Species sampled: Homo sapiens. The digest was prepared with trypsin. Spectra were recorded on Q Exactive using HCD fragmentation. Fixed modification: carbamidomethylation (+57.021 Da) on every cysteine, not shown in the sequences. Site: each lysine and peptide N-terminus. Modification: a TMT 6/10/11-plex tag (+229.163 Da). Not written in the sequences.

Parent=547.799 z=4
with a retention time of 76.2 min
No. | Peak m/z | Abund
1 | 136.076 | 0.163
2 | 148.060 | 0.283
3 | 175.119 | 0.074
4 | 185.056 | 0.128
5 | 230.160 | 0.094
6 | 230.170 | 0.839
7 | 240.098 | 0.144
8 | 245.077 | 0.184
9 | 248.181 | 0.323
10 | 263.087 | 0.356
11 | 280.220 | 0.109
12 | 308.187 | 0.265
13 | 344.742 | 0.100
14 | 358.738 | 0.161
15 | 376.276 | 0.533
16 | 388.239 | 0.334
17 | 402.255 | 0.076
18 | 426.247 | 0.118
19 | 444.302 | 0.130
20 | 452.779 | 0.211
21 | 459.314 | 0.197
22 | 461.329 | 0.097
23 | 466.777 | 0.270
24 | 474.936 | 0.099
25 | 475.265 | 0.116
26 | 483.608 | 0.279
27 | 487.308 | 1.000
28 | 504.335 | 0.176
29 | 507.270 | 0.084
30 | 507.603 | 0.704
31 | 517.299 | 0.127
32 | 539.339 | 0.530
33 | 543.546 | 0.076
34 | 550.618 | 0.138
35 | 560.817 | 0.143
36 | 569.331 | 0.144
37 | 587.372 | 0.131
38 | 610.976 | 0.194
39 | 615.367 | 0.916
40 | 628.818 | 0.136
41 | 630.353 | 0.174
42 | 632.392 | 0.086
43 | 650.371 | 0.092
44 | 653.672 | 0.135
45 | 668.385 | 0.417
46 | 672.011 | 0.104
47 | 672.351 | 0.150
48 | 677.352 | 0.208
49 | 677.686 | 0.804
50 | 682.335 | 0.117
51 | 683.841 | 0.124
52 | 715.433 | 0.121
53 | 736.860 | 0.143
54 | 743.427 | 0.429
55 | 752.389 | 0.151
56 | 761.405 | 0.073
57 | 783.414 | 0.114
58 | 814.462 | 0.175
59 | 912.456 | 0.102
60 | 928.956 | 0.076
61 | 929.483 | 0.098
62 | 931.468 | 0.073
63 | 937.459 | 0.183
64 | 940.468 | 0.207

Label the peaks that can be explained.
376.276 y1 | 539.339 y2 | 668.385 y3 | 783.414 y4 | 912.456 y5 | 628.818 y8²⁺ | 736.860 y10²⁺ | 358.738 b2²⁺ | 402.255 b3²⁺ | 466.777 b4²⁺ | 517.299 b5²⁺ | 560.817 b6²⁺ | 426.247 b7³⁺ | 507.603 b9³⁺ | 550.618 b10³⁺ | 650.371 y3-H2O | 630.353 b7-NH3²⁺ | 752.389 b9-NH3²⁺ | 543.546 p-NH3⁴⁺ | 136.076 Y immonium | 230.170 intact tag

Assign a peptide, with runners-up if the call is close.
KESETSREDEYK
Confidence in the match: very high
Close rivals: nothing close